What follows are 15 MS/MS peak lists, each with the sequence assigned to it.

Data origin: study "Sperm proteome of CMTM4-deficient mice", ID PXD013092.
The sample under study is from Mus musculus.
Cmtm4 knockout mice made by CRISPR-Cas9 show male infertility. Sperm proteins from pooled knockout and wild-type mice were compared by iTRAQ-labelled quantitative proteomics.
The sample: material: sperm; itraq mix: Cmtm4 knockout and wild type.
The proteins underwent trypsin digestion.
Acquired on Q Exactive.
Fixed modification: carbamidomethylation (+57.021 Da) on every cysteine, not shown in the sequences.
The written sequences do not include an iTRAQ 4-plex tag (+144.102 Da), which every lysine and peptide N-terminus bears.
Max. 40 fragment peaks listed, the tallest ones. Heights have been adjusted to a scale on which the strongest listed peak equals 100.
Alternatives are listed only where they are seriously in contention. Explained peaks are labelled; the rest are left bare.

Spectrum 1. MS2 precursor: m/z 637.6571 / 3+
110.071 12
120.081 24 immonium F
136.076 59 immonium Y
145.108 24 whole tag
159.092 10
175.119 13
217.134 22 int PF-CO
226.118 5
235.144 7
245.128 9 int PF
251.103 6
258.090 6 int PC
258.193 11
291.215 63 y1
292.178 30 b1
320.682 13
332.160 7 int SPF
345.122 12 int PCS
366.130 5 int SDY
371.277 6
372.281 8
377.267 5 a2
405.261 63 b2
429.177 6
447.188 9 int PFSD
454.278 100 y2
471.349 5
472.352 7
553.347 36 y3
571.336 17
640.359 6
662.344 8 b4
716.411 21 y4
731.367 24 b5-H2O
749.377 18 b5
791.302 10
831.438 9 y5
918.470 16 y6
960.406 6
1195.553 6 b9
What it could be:
1. FIPCSPFSDYVYK	high
Elemental formula: C86[13C]6H131N17[15N]2O23S | Precursor mass error: -1.7 ppm | Bond coverage: 10 of 12 | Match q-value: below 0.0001

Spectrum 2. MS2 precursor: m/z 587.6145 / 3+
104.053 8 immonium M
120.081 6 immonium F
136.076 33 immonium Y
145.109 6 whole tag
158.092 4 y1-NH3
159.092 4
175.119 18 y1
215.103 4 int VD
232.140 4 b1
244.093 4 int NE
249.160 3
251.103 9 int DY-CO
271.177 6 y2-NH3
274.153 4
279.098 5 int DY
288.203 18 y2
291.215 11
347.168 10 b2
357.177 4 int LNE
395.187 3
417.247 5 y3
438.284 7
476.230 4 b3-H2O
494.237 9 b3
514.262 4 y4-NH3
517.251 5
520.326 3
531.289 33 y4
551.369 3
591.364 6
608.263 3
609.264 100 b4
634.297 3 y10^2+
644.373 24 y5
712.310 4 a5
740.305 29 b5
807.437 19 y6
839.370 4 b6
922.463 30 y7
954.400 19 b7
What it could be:
1. SDFDMVDYLNELR	high
Elemental formula: C74[13C]3H117N18[15N]O26S | Precursor mass error: +0.4 ppm | Bond coverage: 12 of 12 | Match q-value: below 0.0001

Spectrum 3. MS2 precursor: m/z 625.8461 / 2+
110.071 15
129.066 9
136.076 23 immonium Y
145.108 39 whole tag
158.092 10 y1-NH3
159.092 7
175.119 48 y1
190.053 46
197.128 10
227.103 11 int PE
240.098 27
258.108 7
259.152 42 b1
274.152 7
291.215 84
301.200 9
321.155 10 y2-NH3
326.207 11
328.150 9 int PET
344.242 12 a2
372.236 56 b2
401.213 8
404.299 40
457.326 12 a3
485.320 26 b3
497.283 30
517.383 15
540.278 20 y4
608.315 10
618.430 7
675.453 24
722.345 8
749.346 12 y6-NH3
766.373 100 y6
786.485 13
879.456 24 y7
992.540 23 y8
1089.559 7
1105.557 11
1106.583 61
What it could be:
1. NLLPETTYR	high
Elemental formula: C53[13C]3H91N14[15N]O17 | Precursor mass error: -1.0 ppm | Bond coverage: 5 of 8 | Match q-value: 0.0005

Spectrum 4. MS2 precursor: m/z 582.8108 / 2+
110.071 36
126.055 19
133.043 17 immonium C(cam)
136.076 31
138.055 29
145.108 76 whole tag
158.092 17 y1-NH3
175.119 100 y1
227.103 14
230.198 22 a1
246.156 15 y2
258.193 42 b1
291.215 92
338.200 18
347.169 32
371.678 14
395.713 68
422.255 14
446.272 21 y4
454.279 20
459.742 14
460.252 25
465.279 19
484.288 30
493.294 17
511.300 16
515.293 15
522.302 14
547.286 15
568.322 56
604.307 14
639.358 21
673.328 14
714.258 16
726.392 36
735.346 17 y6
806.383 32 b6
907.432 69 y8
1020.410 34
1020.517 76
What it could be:
1. LTACESLAR	high
Elemental formula: C45[13C]3H85N14[15N]O16S | Precursor mass error: -1.7 ppm | Bond coverage: 6 of 8 | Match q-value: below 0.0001

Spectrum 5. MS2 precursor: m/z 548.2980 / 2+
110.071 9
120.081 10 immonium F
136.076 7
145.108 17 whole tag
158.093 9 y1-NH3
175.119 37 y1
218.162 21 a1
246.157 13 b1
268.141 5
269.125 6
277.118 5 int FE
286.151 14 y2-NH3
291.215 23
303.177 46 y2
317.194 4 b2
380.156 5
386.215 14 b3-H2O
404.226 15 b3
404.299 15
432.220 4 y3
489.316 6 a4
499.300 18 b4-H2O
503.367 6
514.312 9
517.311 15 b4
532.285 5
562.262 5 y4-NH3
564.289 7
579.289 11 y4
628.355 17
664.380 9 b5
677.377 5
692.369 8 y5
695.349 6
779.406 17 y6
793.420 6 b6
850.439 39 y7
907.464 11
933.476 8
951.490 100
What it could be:
1. TASLFEQR	high
Elemental formula: C45[13C]3H78N13[15N]O15 | Precursor mass error: -2.5 ppm | Bond coverage: 7 of 7 | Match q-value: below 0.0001

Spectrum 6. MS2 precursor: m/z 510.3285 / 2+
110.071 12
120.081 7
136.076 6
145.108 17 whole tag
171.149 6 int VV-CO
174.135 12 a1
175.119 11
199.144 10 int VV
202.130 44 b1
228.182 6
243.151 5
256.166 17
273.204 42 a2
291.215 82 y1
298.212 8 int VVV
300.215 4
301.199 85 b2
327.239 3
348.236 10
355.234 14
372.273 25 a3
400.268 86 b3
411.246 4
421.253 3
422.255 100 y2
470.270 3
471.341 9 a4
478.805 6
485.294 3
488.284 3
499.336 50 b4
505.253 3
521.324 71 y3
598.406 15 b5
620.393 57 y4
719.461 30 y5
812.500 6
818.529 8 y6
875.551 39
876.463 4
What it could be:
1. GVVVVMK	high
Elemental formula: C41[13C]6H86N10[15N]2O10S | Precursor mass error: -2.8 ppm | Bond coverage: 6 of 6 | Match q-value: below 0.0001

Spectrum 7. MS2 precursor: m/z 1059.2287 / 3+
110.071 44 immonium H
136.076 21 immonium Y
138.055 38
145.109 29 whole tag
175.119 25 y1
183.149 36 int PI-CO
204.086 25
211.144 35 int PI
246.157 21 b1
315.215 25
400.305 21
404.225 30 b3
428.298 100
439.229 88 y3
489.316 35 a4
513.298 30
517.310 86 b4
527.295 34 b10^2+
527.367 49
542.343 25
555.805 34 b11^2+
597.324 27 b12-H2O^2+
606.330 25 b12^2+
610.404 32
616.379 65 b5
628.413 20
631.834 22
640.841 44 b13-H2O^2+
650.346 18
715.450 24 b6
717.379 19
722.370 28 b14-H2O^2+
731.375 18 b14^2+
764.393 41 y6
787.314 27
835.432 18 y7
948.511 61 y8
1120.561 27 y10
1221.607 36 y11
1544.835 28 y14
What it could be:
1. TTGLVVGSGHGTSYVAPIITGDLAPIDTYR	high
Elemental formula: C139[13C]3H227N36[15N]O45 | Precursor mass error: -1.3 ppm | Bond coverage: 17 of 29 | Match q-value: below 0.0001

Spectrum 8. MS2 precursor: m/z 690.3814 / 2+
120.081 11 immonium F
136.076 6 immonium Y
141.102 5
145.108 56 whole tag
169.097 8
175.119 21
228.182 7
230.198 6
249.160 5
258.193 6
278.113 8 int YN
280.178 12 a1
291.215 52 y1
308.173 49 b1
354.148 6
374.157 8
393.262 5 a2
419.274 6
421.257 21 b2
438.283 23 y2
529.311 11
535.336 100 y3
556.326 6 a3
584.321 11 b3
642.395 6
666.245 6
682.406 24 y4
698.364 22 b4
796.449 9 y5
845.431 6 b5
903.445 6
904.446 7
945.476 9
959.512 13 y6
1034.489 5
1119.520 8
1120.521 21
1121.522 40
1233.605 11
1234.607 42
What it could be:
1. YIYNFPFK	high
Elemental formula: C65[13C]6H98N12[15N]2O14 | Precursor mass error: -3.4 ppm | Bond coverage: 7 of 7 | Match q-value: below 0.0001

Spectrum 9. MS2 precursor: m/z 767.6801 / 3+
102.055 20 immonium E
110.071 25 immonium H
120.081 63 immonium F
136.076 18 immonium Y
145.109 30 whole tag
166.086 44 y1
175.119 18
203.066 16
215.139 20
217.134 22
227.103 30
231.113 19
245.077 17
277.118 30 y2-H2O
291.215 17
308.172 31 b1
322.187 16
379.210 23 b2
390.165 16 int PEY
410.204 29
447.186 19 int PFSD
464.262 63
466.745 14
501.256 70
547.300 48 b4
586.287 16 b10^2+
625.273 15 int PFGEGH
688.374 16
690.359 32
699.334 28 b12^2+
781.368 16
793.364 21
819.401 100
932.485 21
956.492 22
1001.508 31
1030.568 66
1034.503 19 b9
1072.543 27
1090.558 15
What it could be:
1. YAPAPFGEGHPEYPFSDEF	fairly high
Elemental formula: C107[13C]3H141N22[15N]O32 | Precursor mass error: +0.0 ppm | Bond coverage: 7 of 18 | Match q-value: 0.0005

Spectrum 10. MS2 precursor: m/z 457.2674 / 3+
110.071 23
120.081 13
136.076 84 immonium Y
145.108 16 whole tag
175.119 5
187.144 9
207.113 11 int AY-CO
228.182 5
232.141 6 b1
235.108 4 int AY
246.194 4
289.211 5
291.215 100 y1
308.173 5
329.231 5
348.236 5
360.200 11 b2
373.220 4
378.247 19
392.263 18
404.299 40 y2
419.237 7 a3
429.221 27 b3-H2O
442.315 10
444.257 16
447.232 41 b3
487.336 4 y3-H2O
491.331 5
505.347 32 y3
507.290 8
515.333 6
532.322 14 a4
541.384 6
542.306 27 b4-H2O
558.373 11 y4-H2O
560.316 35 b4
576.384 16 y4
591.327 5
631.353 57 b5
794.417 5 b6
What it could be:
1. SQSLAYATLK	high
Elemental formula: C56[13C]6H104N14[15N]2O18 | Precursor mass error: -3.8 ppm | Bond coverage: 9 of 9 | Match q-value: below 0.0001

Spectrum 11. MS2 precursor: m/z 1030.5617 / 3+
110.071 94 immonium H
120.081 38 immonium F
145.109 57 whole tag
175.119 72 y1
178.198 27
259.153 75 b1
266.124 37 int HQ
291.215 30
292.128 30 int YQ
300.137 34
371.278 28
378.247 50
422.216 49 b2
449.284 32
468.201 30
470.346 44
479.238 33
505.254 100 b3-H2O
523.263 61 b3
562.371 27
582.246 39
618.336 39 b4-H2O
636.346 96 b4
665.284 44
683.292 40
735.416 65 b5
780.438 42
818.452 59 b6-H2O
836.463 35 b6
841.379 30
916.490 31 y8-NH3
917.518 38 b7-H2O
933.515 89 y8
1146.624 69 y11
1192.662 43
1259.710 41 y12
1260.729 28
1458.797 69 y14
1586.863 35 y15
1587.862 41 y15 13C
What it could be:
1. NYTLVTVFGNLHQAQLGGVPGTYQLVR	fairly high
Elemental formula: C138[13C]3H221N38[15N]O39 | Precursor mass error: +1.7 ppm | Bond coverage: 12 of 26 | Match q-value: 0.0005

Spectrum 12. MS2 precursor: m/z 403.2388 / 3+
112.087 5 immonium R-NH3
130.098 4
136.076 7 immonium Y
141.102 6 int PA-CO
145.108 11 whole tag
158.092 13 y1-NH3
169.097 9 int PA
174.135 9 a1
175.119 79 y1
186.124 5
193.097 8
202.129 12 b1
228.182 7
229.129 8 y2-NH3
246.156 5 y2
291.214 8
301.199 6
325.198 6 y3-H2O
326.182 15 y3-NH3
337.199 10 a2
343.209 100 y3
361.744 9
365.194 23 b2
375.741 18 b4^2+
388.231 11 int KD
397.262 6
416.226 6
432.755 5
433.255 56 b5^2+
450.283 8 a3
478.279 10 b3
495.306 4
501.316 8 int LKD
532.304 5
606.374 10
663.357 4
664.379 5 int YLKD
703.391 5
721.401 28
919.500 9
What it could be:
1. GYLKDPAR	high
Elemental formula: C49[13C]6H90N14[15N]2O14 | Precursor mass error: -1.5 ppm | Bond coverage: 7 of 7 | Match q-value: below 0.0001

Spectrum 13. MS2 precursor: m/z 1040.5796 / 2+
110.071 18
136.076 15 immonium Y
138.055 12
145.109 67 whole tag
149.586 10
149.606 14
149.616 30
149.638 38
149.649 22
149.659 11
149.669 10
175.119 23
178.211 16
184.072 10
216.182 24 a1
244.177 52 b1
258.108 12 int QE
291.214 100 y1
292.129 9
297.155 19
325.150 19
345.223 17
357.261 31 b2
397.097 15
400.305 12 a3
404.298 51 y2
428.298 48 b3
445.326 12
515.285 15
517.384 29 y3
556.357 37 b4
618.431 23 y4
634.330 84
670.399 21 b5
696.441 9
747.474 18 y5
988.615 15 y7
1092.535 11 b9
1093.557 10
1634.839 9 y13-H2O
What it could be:
1. VLAQNSGYDLQETLIK	high
Elemental formula: C87[13C]6H154N22[15N]2O29 | Precursor mass error: -0.4 ppm | Bond coverage: 11 of 15 | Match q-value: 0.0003

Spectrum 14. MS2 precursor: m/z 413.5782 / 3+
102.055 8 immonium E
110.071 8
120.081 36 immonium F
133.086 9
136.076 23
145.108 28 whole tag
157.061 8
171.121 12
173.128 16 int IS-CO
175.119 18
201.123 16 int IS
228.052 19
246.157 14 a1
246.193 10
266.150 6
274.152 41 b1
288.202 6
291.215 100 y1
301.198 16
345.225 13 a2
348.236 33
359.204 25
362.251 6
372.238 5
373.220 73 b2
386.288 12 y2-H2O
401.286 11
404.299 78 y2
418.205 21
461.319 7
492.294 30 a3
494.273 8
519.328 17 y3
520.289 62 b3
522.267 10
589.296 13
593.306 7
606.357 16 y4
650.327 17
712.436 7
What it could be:
1. EVFISDLK	high
Elemental formula: C52[13C]6H95N11[15N]2O16 | Precursor mass error: -2.7 ppm | Bond coverage: 7 of 7 | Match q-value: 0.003

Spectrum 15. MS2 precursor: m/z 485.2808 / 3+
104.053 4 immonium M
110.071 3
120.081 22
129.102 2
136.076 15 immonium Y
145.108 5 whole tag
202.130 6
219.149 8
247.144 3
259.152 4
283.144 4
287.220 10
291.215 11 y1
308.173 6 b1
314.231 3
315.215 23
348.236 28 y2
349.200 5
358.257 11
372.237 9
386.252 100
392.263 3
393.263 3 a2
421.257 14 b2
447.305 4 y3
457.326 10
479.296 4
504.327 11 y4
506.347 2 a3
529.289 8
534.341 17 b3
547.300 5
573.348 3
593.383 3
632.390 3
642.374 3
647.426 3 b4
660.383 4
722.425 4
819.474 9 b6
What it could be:
1. YIIIGDMGVGK	high
Elemental formula: C61[13C]6H112N14[15N]2O17S | Precursor mass error: -3.3 ppm | Bond coverage: 9 of 10 | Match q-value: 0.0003